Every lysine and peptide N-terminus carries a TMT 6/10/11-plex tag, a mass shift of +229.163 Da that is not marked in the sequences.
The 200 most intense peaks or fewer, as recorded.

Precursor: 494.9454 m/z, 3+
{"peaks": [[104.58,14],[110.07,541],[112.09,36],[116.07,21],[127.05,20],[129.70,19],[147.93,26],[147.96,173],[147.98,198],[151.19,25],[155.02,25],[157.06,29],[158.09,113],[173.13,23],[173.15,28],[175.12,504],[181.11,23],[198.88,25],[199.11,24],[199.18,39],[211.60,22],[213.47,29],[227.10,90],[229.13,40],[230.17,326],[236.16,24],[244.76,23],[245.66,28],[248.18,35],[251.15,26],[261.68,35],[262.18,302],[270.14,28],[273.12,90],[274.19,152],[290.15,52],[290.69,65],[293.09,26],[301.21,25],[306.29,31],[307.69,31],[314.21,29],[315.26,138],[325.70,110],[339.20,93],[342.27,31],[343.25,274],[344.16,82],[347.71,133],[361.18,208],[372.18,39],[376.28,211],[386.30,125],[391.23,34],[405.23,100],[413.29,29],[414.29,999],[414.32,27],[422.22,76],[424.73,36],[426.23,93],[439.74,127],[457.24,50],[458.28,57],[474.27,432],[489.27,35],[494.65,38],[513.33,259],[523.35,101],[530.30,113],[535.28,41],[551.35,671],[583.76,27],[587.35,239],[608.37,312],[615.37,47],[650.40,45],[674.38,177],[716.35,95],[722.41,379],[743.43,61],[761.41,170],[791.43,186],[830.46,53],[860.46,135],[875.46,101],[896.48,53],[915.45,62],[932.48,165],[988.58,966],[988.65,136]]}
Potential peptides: {"IAHGNSSIIADR": "99%"}
Mods: only the fixed ones; Error: -0.6 ppm; Bond coverage: 11 of 11; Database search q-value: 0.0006; Specificity: one end was not made by the enzyme; Residues whose order the peaks leave open: none
Assignments: {"414.29": "b2", "551.35": "b3", "110.07": "imm H", "175.12": "y1", "474.27": "y4", "722.41": "b5", "230.17": "cleaved tag", "608.37": "b4", "343.25": "b1", "587.35": "y5", "361.18": "y3", "791.43": "b6-H2O", "674.38": "y6", "761.41": "y7", "932.48": "y9", "315.26": "a1", "439.74": "b7-H2O²⁺", "386.30": "a2", "158.09": "y1-NH3", "523.35": "a3", "875.46": "y8", "405.23": "b6²⁺", "273.12": "y2-NH3", "344.16": "y3-NH3", "915.45": "y9-NH3", "896.48": "b7", "290.15": "y2", "457.24": "y4-NH3", "535.28": "y10²⁺", "112.09": "imm R-NH3", "489.27": "p-NH3³⁺", "314.21": "SII internal"}

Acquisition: Sample from Canis lupus familiaris. Time-resolved APEX2 proximity proteomics of ZO-1 in MDCK-II cells after a calcium switch, to follow how tight junction composition changes during belt assembly. Samples are compared with the calcium-depleted state (time zero) using TMT10plex labelling. Recorded for this sample: strain: MDCK-II. Proteins were digested with trypsin. The instrument in this experiment was Orbitrap Fusion Lumos.